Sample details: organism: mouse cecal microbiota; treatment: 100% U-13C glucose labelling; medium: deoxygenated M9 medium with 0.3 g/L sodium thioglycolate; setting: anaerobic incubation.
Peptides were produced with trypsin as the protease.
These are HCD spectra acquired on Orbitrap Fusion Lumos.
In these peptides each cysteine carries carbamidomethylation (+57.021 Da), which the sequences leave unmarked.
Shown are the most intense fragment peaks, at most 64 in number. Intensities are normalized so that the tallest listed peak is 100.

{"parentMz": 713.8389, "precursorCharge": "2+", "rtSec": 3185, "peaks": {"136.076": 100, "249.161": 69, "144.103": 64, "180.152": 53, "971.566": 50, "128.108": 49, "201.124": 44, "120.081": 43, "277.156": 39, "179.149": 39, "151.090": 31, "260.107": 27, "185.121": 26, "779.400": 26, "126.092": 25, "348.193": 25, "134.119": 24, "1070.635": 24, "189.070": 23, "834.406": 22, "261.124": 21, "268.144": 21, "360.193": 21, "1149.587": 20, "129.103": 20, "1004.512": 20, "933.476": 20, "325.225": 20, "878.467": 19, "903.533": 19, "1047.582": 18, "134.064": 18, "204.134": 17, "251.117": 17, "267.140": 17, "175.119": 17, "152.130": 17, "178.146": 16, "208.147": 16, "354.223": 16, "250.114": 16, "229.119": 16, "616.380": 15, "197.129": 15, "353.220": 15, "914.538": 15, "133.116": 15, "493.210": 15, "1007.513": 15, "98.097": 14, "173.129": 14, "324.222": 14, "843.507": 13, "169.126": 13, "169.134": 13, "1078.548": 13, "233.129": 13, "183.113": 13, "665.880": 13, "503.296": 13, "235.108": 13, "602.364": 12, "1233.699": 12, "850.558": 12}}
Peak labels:
m/z 129.103: y1-H2O
m/z 136.076: Imm-Y
m/z 189.070: b2
m/z 204.134: y2
m/z 260.107: b3
m/z 360.193: y6++
m/z 493.210: y4
m/z 834.406: y7
m/z 933.476: y8
m/z 1004.512: y9
Proposed sequence: MGAYAVDLLCEGK
Assignment confidence: 0.95
Formula: C61H99N15O20S2 | Theoretical neutral mass: 1425.6632 Da | Explained intensity: 19% | Precursor neutral mass: 1425.663 Da | Termini: one end was not made by the enzyme